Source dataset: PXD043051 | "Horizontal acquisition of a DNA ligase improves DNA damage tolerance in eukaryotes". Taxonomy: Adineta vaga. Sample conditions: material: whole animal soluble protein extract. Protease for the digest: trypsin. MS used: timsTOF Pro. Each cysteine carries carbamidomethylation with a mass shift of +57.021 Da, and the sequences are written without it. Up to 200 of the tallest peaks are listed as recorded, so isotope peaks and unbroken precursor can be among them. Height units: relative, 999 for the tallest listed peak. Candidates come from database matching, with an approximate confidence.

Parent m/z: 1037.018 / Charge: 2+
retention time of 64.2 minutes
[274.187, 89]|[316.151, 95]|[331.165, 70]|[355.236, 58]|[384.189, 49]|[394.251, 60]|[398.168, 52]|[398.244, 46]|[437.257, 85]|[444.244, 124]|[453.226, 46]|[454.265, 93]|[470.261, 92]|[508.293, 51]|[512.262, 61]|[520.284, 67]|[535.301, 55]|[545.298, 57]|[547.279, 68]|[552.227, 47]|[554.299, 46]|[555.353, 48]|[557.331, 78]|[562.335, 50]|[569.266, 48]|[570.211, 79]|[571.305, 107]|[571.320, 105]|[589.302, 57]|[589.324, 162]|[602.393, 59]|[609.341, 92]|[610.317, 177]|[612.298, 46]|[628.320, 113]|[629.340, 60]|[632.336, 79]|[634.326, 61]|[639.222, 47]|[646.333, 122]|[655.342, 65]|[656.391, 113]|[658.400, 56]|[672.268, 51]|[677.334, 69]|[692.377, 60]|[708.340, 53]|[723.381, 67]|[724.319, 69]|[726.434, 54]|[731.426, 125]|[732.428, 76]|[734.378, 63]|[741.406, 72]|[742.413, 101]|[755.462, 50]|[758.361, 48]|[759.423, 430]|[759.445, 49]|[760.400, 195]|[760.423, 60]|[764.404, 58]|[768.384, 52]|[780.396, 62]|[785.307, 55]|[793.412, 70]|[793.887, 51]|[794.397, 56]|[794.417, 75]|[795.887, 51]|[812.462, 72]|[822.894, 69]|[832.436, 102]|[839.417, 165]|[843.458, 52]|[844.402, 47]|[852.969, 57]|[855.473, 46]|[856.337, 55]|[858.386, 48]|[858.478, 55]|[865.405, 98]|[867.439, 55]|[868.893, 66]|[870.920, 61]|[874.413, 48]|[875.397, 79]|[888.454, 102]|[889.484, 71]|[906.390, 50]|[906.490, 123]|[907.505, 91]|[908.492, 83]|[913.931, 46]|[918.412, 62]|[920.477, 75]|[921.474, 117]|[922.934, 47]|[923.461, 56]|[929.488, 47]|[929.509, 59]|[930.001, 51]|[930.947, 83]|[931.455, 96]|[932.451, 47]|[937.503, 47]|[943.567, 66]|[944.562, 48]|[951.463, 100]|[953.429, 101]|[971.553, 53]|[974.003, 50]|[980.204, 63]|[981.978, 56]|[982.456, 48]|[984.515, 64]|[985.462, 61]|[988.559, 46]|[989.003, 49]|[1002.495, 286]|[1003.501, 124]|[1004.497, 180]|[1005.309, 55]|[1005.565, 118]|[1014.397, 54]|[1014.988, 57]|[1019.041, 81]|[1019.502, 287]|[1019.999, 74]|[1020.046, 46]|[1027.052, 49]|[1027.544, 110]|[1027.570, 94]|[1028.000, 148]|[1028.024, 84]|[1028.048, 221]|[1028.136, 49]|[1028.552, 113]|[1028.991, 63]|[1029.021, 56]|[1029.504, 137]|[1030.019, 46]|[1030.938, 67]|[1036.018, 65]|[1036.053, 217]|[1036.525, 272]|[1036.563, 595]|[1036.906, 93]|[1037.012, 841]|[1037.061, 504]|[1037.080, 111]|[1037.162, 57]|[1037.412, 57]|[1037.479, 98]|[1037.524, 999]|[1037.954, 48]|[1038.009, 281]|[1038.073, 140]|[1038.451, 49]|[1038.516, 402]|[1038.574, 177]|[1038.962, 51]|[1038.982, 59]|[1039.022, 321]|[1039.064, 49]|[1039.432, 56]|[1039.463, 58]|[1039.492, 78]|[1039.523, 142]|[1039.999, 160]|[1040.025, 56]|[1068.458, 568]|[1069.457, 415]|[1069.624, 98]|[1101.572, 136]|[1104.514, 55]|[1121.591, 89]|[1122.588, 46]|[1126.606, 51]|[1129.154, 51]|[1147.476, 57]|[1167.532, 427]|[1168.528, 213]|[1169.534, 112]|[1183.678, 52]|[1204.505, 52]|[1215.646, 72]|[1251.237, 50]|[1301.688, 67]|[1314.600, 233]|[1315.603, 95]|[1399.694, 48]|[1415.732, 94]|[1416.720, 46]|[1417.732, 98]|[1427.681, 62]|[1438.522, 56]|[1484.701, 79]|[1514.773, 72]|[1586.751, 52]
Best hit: VISSTTGLFVDDDNTAYVR
Reliability: confident, 99%
Not ruled out: none
PTMs: none
Elemental formula: C90H141N23O33
Calculated monoisotopic mass: 2072.0062 Da
Intensity explained: 26%
Bonds covered: 12 of 18
Residues the ladder does not order: V1-I2, S3-T6, V18-R19
Ions assigned: 1037.012 [prec++] | 1068.458 [y9] | 759.423 [b8] | 1167.532 [y10] | 1069.457 [y9 M+1] | 1314.600 [y11] | 1168.528 [y10 M+1] | 589.324 [b6] | 1028.000 [prec-H2O++] | 731.426 [a8] | 906.490 [b9] | 646.333 [b7] | 1005.565 [b10] | 628.320 [b7-H2O] | 1169.534 [y10 M+2] | 571.305 [b6-H2O] | 953.429 [y8] | 931.455 [y17++ M+1] | 1315.603 [y11 M+1] | 470.261 [b5-H2O] | 609.341 [y5] | 274.187 [y2] | 437.257 [y3] | 930.947 [y17++] | 1484.701 [y13] | 732.428 [a8 M+1] | 741.406 [b8-H2O] | 723.381 [y6] | 1427.681 [y12] | 760.423 [b8 M+1] | 508.293 [y4]
Probably co-isolated: ITTQIVNSLVNQQQDTLR, 2+, precursor 1036.06. Ions: 444.244 [b4] | 557.331 [b5] | 632.336 [y5] | 760.400 [y6] | 888.454 [y7] | 1002.495 [y8] | 1069.624 [b10] | 1101.572 [y9] | 1183.678 [b11] | 1301.688 [y11] | 1415.732 [y12]